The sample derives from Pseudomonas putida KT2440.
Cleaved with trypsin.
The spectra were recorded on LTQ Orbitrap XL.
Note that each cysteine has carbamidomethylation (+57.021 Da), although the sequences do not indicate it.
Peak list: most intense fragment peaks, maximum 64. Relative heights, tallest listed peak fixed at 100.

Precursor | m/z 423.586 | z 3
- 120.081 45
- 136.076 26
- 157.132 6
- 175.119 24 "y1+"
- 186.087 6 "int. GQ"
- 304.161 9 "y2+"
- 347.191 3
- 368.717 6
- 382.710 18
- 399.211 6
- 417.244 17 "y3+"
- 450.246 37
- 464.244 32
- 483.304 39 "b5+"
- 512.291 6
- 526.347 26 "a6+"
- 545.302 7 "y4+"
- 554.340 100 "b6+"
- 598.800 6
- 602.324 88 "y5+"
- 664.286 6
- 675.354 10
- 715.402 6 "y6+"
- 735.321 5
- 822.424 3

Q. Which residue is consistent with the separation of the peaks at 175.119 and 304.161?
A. The distance between the peaks is 129.042, which fits the residue mass of glutamate (E), 129.043.

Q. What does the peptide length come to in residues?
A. Its length is 12 residues.

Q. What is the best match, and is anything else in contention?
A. RALAAALGQIER [very strong]

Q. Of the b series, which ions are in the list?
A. b5 and b6.

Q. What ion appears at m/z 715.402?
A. The signal at m/z 715.402 is annotated y6+: the last 6 residues (LGQIER), charge 1+.

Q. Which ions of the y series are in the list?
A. y1, y2, y3, y4, y5 and y6.

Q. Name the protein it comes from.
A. Protein RecA (recA, Q88ME4), residues 7 to 18.